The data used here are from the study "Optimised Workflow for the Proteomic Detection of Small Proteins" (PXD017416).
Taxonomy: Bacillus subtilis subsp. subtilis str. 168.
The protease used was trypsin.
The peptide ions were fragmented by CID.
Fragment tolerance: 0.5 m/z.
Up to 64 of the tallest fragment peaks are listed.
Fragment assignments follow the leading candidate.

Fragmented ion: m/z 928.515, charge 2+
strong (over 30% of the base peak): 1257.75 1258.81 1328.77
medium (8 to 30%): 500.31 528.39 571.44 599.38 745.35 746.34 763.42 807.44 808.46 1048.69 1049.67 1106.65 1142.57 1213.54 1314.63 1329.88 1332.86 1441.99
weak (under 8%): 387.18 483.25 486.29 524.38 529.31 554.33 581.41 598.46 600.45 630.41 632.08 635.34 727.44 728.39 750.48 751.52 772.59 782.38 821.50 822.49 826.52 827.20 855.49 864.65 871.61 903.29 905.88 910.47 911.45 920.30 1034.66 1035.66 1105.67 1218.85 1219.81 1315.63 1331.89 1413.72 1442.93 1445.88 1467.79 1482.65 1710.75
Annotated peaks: 500.31 -> a5+; 528.39 -> b5+; 529.31 -> b5+ M+1; 571.44 -> a6+; 581.41 -> b6-H2O+; 599.38 -> b6+; 600.45 -> b6+ M+1; 630.41 -> y5+; 772.59 -> y7+; 826.52 -> y16++; 871.61 -> y8+; 1257.75 -> y12+; 1258.81 -> y12+ M+1; 1328.77 -> y13+; 1329.88 -> y13+ M+1; 1441.99 -> y14+; 1442.93 -> y14+ M+1; 1467.79 -> b15+
Ranking:
- FGPIIAPSSDVAAQIITR, probability 0.90
Intensity explained: 53%
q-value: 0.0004
Residues the ladder does not order: F1-G2, P3-I4, P7-D10, Q14-I15, I16-R18